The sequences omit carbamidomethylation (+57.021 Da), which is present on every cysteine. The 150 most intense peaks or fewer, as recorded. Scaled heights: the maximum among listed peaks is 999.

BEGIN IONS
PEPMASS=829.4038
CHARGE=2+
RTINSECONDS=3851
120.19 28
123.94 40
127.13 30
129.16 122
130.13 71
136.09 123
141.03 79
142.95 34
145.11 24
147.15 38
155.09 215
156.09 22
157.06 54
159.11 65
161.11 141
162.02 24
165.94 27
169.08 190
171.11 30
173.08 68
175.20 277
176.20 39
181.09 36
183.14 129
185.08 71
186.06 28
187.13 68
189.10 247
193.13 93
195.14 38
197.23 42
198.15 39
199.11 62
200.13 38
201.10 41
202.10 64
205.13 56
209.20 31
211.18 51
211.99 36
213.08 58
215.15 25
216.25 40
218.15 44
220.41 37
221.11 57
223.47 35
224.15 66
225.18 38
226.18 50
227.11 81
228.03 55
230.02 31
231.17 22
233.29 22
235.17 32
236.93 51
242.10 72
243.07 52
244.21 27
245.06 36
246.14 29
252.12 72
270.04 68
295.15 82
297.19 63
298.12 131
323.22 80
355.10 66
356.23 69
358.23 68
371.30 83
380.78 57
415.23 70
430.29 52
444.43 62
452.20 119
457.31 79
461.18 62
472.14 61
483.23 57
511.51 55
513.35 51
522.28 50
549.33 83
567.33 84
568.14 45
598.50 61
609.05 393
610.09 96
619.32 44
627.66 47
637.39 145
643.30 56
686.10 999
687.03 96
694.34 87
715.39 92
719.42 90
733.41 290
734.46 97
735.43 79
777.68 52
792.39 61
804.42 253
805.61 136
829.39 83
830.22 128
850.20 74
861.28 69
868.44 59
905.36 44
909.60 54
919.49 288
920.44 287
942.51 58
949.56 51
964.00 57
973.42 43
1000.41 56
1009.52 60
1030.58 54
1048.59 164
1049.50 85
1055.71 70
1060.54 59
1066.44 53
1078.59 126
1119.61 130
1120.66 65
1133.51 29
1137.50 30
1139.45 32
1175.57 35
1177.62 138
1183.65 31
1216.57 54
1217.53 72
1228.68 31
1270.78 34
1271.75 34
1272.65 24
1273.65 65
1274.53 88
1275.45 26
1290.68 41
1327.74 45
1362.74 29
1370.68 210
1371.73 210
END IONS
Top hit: GMVPGPAEDAGGFTPVR
ID confidence: 0.99
Could also be: none
Mods: none; Monoisotopic mass: 1656.7930 Da; Precursor error: +0.0 ppm; Matched intensity: 37%; Bond coverage: 12 of 16; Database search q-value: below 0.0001; Protein's organism: Mycolicibacterium smegmatis; Neutral mass: 1656.793 Da; Residues whose order the peaks leave open: G1-M2, F13-T14, P15-V16
Ions assigned: 120.19 immonium F; 161.11 a2; 171.11 b2-H2O; 175.20 y1; 189.10 b2; 371.30 y3; 609.05 y12++; 619.32 y5; 637.39 y13++; 686.10 y14++; 715.39 y7-H2O; 733.41 y7; 734.46 y7 13C; 804.42 y8; 805.61 y8 13C; 919.49 y9; 1030.58 y10-H2O; 1048.59 y10; 1049.50 y10 13C; 1119.61 y11; 1120.66 y11 13C; 1216.57 y12; 1273.65 y13; 1370.68 y14; 1371.73 y14 13C

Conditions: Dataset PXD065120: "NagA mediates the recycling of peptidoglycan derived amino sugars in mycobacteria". Organism: Mycolicibacterium smegmatis. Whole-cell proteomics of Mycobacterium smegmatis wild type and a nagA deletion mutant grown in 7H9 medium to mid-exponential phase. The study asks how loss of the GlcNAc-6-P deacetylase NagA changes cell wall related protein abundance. Conditions of this sample: material: whole cells; medium: Middlebrook 7H9; time: mid-exponential phase (OD600 0.8); genotype: nagA deletion mutant. Enzymatic digestion was performed using trypsin. Spectra from Orbitrap Fusion. MS2 resolution: low (0.5 m/z tolerance).